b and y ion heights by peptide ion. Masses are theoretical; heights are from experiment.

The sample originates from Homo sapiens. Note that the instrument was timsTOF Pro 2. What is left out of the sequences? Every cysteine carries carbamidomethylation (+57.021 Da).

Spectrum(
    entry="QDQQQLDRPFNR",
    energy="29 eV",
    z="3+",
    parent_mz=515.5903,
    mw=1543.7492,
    productMz=np.array([345.20, 372.15, 402.71, 436.23, 459.25, 500.21, 523.28, 533.28, 555.27, 587.31, 651.34, 689.38, 708.85, 741.35]),
    relInt=np.array([39.21, 34.50, 30.03, 27.29, 75.93, 32.76, 100.00, 33.74, 60.30, 95.26, 73.44, 8.69, 43.92, 26.05]),
    ion=["y5 2+", "b3", "y6 2+", "y3", "y7 2+", "b4", "y8 2+", "y4", "b9 2+", "y9 2+", "y10 2+", "y5", "y11 2+", "b6"]
)

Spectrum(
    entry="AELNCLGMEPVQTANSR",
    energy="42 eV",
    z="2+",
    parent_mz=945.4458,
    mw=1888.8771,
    productMz=np.array([314.17, 376.19, 428.21, 447.23, 548.28, 588.24, 676.34, 701.33, 758.35, 775.41, 872.46, 889.39, 1001.50, 1018.43, 1132.54, 1189.56, 1214.55, 1302.65, 1462.68]),
    relInt=np.array([55.86, 35.94, 78.81, 54.54, 41.99, 33.76, 59.72, 62.35, 53.22, 8.66, 100.00, 45.90, 33.76, 46.75, 31.18, 42.85, 9.09, 22.95, 4.33]),
    ion=["b3", "y3", "b4", "y4", "y5", "b5", "y6", "b6", "b7", "y7", "y8", "b8", "y9", "b9", "y10", "y11", "b11", "y12", "y13"]
)

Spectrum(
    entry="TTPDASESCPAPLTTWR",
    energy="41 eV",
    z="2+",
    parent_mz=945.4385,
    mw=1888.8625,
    productMz=np.array([361.20, 462.25, 486.22, 563.29, 573.25, 676.38, 702.29, 773.43, 844.47, 941.52, 949.36, 1101.55, 1117.45, 1188.58, 1529.68, 1687.77]),
    relInt=np.array([52.29, 74.12, 24.88, 82.76, 70.56, 13.71, 48.73, 100.00, 34.52, 60.94, 93.41, 36.04, 56.35, 31.47, 25.39, 21.33]),
    ion=["y2", "y3", "b5", "y4", "b6", "y5", "b7", "y6", "y7", "y8", "b9", "y9", "b11", "y10", "b15", "y15"]
)

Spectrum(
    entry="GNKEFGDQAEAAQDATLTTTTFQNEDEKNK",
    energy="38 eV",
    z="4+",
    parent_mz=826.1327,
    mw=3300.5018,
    productMz=np.array([538.74, 576.27, 576.28, 609.77, 673.80, 748.33, 778.37, 834.91, 876.38, 876.41, 885.43, 920.95, 947.42, 978.46, 1042.49, 1076.46, 1218.54]),
    relInt=np.array([70.95, 52.20, 45.31, 66.02, 78.32, 54.69, 63.53, 13.79, 63.04, 48.27, 68.46, 72.90, 70.46, 100.00, 49.76, 38.92, 23.16]),
    ion=["b10 2+", "y9 2+", "b5", "b12 2+", "b13 2+", "b7", "y13 2+", "y14 2+", "b8", "y7", "y15 2+", "y16 2+", "b9", "y17 2+", "y18 2+", "b10", "b12"]
)

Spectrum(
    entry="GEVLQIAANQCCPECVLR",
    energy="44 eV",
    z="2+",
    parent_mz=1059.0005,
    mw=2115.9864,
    productMz=np.array([288.20, 399.22, 527.28, 640.37, 711.40, 773.40, 782.44, 933.43, 1024.54, 1093.46, 1184.57, 1406.60, 1477.63]),
    relInt=np.array([47.05, 49.58, 100.00, 58.50, 41.11, 35.60, 54.64, 46.19, 14.83, 62.30, 20.76, 21.19, 28.81]),
    ion=["y2", "b4", "b5", "b6", "b7", "y6", "b8", "y7", "b10", "y8", "b11", "y11", "y12"]
)

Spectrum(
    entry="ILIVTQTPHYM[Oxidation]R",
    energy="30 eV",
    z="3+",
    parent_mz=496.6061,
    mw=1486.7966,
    productMz=np.array([227.18, 340.26, 360.17, 485.22, 525.25, 540.38, 574.78, 622.28, 631.32, 657.35, 687.86, 719.33, 820.38, 948.44, 1049.48, 1148.55]),
    relInt=np.array([68.99, 64.26, 100.00, 39.40, 65.67, 30.66, 46.70, 38.70, 59.13, 31.76, 33.20, 75.54, 33.94, 22.63, 50.34, 40.50]),
    ion=["b2", "b3", "y5 2+", "y3", "y8 2+", "b5", "y9 2+", "y4", "y10 2+", "b11 2+", "y11 2+", "y5", "y6", "y7", "y8", "y9"]
)

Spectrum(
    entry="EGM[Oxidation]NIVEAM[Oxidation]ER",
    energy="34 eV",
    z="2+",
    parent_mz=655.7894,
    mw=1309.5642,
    productMz=np.array([334.11, 448.15, 451.20, 522.23, 561.23, 651.28, 660.30, 750.35, 860.38, 863.43, 977.47, 1136.46, 1181.53]),
    relInt=np.array([51.71, 39.75, 14.60, 21.09, 47.46, 70.80, 38.94, 100.00, 33.06, 18.66, 48.27, 21.50, 14.60]),
    ion=["b3", "b4", "y3", "y4", "b5", "y5", "b6", "y6", "b8", "y7", "y8", "b10", "y10"]
)

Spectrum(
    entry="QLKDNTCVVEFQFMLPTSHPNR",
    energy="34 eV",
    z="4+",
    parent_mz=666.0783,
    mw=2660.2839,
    productMz=np.array([242.15, 386.21, 404.71, 430.70, 461.25, 480.23, 523.27, 526.77, 529.77, 594.29, 599.31, 600.30, 610.31, 664.33, 700.36, 711.35, 737.87, 802.39, 808.41, 851.92, 860.39, 921.49, 959.46, 1052.53, 1058.53, 1199.60]),
    relInt=np.array([9.75, 19.89, 37.08, 38.82, 28.88, 29.64, 15.87, 32.13, 29.25, 39.38, 24.67, 29.64, 25.44, 28.69, 23.33, 16.82, 28.30, 30.59, 100.00, 18.74, 35.77, 15.87, 10.52, 28.69, 10.52, 23.71]),
    ion=["b2", "y3", "y7 2+", "b7 2+", "y8 2+", "b8 2+", "y4", "y9 2+", "b9 2+", "b10 2+", "b5", "y10 2+", "y5", "y11 2+", "b6", "y6", "y12 2+", "y13 2+", "y7", "y14 2+", "b7", "y8", "b8", "y9", "b9", "y10"]
)

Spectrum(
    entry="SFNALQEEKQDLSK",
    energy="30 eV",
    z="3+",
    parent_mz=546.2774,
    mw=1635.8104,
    productMz=np.array([234.14, 533.27, 588.29, 609.32, 644.84, 701.86, 702.34, 718.41, 847.45, 976.49, 1104.55]),
    relInt=np.array([56.20, 63.18, 52.73, 100.00, 50.73, 81.10, 52.73, 57.71, 70.17, 4.97, 38.79]),
    ion=["y2", "b5", "b10 2+", "y10 2+", "y11 2+", "y12 2+", "b12 2+", "y6", "y7", "y8", "y9"]
)

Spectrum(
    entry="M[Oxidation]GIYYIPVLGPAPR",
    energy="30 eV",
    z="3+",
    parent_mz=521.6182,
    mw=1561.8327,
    productMz=np.array([318.15, 481.21, 497.28, 610.37, 806.49]),
    relInt=np.array([100.00, 62.65, 77.98, 75.98, 74.02]),
    ion=["b3", "b4", "y5", "y6", "y8"]
)

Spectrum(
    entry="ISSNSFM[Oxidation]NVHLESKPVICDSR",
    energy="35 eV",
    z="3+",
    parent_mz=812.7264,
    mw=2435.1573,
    productMz=np.array([262.15, 325.65, 402.20, 720.87, 795.88, 846.41, 1088.01, 1162.04, 1190.58]),
    relInt=np.array([70.36, 91.46, 58.79, 90.97, 64.84, 100.00, 70.36, 35.67, 56.30]),
    ion=["y2", "y5 2+", "b4", "y12 2+", "b14 2+", "y7", "b19 2+", "y20 2+", "y10"]
)

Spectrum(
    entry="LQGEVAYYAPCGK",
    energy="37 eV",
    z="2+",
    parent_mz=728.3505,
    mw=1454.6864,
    productMz=np.array([242.15, 364.16, 428.21, 461.22, 598.32, 695.32, 858.38, 929.42]),
    relInt=np.array([86.13, 87.94, 31.03, 100.00, 47.68, 25.46, 27.32, 29.64]),
    ion=["b2", "y3", "b4", "y4", "b6", "y6", "y7", "y8"]
)

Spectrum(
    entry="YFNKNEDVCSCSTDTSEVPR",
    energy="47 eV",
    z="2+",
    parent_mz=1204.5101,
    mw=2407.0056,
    productMz=np.array([371.24, 587.31, 796.36, 911.39, 1010.46, 1398.56]),
    relInt=np.array([90.33, 100.00, 82.28, 65.33, 54.05, 37.08]),
    ion=["y3", "y5", "b6", "b7", "b8", "y12"]
)